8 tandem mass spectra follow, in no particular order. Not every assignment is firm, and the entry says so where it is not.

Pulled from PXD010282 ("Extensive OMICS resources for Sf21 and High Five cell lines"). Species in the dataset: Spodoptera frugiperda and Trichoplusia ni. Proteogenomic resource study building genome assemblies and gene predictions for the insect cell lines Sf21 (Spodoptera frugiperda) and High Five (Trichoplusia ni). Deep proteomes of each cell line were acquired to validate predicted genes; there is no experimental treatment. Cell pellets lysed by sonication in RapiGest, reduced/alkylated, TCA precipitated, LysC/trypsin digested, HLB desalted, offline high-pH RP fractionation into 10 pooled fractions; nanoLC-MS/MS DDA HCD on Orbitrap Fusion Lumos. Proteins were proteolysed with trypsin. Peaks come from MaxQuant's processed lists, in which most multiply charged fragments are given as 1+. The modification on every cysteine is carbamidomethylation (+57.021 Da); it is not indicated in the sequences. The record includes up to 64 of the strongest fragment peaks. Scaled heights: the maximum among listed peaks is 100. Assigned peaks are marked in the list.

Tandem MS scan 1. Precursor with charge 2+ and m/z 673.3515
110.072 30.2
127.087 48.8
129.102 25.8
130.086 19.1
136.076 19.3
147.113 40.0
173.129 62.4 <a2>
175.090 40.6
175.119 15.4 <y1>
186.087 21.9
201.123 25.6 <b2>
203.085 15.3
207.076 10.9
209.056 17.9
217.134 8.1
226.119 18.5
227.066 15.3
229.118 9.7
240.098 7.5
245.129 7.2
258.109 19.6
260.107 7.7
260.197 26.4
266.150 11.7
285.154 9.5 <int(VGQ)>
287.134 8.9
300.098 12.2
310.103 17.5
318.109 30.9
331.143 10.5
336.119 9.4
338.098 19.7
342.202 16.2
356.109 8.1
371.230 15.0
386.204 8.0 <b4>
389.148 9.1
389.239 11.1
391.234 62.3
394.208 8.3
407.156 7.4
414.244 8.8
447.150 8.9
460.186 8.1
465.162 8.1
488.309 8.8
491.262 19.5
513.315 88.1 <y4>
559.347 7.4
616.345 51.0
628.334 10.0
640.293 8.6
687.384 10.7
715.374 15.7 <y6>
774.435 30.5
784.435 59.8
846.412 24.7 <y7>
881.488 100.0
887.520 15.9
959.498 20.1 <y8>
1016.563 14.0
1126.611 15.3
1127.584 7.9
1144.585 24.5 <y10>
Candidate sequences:
#1 TVGQLMSDPIQR with an M+1 precursor (99%)
Explained intensity: 22%; Order not shown by the fragments: T1-V2, G3-Q4, S7-D8, P9-Q11

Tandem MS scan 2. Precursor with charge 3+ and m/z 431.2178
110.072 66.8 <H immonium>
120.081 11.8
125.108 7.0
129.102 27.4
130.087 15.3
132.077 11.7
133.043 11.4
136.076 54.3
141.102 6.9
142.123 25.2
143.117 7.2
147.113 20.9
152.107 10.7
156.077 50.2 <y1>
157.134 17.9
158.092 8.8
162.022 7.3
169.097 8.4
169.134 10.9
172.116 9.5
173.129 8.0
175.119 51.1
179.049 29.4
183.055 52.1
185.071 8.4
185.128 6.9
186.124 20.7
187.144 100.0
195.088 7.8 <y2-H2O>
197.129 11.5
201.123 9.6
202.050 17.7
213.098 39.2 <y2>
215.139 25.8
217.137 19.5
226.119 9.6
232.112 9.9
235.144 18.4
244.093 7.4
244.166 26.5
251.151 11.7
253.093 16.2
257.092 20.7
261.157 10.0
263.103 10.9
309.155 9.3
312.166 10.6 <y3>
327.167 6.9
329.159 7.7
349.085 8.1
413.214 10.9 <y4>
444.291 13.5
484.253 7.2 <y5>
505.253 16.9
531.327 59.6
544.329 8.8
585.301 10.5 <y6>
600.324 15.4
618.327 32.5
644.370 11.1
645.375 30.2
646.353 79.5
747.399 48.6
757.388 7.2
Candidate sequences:
#1 NQVDHLTATVGH (90%)
Explained intensity: 15%; Order not shown by the fragments: N1-L6

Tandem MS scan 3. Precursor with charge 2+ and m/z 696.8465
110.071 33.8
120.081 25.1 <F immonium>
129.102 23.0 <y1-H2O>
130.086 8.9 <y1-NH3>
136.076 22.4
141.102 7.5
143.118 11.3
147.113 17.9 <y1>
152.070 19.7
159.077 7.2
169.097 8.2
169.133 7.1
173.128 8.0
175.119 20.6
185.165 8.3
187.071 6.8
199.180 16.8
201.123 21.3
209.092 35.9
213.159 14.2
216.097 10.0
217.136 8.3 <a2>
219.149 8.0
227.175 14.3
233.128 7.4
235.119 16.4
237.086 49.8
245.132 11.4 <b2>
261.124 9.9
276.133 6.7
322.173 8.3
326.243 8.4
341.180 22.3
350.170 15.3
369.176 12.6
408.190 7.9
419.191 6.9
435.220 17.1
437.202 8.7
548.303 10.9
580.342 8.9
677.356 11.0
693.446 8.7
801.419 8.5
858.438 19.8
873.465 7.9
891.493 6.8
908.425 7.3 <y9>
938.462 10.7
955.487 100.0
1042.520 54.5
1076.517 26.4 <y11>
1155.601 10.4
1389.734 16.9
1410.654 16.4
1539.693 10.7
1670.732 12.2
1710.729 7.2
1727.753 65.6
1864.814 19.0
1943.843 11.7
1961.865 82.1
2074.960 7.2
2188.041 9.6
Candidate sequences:
#1 LMAPAGPNAFSMGK with an M+1 precursor (65%)
#2 anything else (35%)

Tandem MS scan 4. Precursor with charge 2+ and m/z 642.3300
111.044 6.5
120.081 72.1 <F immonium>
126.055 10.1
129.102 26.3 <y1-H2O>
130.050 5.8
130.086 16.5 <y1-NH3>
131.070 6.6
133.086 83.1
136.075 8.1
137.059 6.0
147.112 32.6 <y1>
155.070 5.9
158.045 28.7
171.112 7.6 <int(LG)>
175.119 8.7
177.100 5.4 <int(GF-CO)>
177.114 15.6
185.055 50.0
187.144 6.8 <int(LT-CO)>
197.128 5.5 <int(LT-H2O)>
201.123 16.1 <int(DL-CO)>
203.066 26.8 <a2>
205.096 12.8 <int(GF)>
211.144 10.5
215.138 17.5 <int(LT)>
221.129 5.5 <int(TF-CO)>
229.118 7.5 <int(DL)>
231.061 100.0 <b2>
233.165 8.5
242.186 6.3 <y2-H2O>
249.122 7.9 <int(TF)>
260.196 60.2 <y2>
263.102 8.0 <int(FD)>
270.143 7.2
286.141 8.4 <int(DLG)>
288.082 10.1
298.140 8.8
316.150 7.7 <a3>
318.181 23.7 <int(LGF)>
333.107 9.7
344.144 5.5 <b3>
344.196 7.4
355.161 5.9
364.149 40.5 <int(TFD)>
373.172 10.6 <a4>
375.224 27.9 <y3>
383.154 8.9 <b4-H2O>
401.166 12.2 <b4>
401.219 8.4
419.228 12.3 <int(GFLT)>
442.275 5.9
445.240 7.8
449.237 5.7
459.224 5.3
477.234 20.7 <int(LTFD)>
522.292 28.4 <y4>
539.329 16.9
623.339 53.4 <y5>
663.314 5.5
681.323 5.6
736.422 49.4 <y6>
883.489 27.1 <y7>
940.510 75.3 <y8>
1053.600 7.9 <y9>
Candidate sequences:
#1 N(deam)DLGFLTFDLK (98%)
Explained intensity: 70%; Order not shown by the fragments: N1-D2

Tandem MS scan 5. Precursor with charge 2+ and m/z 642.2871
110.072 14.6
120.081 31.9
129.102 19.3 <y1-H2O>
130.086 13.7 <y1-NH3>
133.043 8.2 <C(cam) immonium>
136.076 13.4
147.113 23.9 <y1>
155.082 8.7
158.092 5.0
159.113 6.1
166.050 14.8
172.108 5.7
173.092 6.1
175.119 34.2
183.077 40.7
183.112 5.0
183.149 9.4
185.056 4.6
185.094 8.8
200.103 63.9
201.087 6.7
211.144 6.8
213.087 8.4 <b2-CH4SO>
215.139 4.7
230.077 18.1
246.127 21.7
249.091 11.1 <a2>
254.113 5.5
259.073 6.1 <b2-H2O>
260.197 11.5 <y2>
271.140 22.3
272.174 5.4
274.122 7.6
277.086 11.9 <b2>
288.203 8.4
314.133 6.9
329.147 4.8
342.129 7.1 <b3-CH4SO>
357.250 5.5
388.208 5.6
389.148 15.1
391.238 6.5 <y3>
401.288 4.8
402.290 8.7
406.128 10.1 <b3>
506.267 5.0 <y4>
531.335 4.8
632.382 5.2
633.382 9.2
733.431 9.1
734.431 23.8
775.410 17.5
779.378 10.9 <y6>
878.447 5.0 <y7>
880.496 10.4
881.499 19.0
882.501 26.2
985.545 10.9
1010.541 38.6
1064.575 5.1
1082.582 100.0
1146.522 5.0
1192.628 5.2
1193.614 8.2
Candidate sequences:
#1 M(ox)EEVCLDMIK (90%)
Explained intensity: 18%; Order not shown by the fragments: M1-E2, C5-L6

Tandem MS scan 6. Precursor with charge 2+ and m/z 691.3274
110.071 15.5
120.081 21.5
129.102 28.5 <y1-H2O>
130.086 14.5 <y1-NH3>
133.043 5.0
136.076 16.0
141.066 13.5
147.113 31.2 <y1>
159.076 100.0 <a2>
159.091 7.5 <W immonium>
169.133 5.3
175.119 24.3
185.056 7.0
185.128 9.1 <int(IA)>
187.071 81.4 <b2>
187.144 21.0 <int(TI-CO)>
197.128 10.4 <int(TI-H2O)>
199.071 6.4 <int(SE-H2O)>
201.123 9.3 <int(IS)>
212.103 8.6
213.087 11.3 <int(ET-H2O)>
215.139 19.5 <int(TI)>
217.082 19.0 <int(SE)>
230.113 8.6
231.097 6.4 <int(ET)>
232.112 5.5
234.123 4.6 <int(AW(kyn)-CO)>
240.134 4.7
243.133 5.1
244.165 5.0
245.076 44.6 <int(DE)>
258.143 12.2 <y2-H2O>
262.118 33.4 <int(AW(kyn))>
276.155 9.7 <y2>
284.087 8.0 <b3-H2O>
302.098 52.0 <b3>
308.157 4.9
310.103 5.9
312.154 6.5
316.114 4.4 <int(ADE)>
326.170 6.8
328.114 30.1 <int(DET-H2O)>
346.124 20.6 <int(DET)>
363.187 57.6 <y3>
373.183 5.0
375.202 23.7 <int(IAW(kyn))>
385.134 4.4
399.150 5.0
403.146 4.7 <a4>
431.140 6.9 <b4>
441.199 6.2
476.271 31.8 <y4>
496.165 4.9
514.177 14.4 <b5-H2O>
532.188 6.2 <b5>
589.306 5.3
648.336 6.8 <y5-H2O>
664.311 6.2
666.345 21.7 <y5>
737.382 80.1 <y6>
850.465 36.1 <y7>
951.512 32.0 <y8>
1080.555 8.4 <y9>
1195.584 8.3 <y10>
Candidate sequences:
#1 DADETIAW(kyn)ISEK (90%)
Explained intensity: 82%; Order not shown by the fragments: D1-A2

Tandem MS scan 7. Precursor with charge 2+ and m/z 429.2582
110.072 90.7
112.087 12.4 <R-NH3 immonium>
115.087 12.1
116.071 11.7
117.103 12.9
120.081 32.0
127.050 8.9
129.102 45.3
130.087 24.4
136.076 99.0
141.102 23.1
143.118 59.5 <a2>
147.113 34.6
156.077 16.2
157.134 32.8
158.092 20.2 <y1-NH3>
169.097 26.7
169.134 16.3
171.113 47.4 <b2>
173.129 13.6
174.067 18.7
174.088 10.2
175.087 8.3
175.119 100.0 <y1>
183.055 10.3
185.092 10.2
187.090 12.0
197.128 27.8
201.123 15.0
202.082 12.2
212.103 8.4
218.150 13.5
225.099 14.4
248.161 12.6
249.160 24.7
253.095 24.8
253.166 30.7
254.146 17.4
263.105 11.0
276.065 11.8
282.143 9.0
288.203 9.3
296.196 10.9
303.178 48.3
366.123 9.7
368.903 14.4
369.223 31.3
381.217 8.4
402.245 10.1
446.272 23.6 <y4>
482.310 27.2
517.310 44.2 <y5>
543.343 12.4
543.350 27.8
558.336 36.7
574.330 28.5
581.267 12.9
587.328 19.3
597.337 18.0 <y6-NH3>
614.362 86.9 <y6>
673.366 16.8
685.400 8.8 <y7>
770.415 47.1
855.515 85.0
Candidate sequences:
#1 GLAPAVTAR with an M+2 precursor (90%)
#2 GAIPAASLR with an M+2 precursor (5%)
Explained intensity: 25%; Order not shown by the fragments: G1-L2, V6-A8

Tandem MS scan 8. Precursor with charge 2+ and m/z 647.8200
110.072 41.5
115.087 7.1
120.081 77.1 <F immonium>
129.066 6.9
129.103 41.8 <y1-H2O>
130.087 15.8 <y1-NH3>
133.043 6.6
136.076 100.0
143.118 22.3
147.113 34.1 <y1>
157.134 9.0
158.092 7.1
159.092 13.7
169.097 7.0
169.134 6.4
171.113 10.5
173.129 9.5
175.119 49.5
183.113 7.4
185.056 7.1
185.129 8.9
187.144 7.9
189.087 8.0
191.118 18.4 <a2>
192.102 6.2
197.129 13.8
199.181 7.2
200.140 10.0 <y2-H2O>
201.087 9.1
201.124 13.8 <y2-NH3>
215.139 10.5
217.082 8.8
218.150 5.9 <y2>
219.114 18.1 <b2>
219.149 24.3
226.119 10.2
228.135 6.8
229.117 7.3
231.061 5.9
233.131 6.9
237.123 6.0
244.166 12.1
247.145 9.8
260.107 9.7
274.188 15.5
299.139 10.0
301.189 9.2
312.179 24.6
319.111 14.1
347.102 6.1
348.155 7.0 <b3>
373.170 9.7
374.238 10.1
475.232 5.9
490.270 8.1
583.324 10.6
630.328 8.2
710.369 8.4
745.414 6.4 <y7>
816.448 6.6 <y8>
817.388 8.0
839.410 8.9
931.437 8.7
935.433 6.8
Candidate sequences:
#1 FAEMAAEVEVAK (85%)
#2 anything else (15%)
Explained intensity: 28%; Order not shown by the fragments: F1-A2, A6-V10